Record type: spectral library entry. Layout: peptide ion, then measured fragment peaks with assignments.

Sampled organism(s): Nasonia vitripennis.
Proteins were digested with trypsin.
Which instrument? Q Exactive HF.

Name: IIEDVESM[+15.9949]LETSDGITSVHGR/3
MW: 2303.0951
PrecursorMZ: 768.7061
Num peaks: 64
175.12 8 y1
199.18 100 a2
227.17 42 b2
228.13 6
232.14 20 y2
243.13 9 internal-IE
245.08 8 internal-ED
249.16 59
250.12 20
277.15 19
278.11 11
292.13 10
335.13 10
344.14 9 internal-EDV
358.16 11 internal-IED
369.20 35 y3
389.14 6
391.20 16
406.17 9
457.22 9 internal-IEDV
468.26 9 y4
471.24 13 b4
555.30 17 y5
612.26 11
653.32 7
656.35 36 y6
657.36 12
725.34 11
760.67 8
761.33 8
763.37 7
764.35 7
771.37 7
781.37 7
803.38 13 y15^2
826.45 37 y8
827.47 12
836.40 6
841.38 11
854.38 16
859.40 9
867.90 12 y16^2
868.39 9
896.41 9
941.48 18 y9
942.47 7
945.43 11
974.95 9 y18^2
1007.46 9 y19-64^2
1008.45 7
1011.45 8
1018.93 9
1028.51 29 y10
1030.47 13 y19-18^2
1039.46 23 y19^2
1108.50 15
1111.98 7
1129.56 38 y11
1131.54 9
1140.51 20
1215.53 14
1229.56 7
1258.60 24 y12
1371.69 16 y13
Conf.: 99%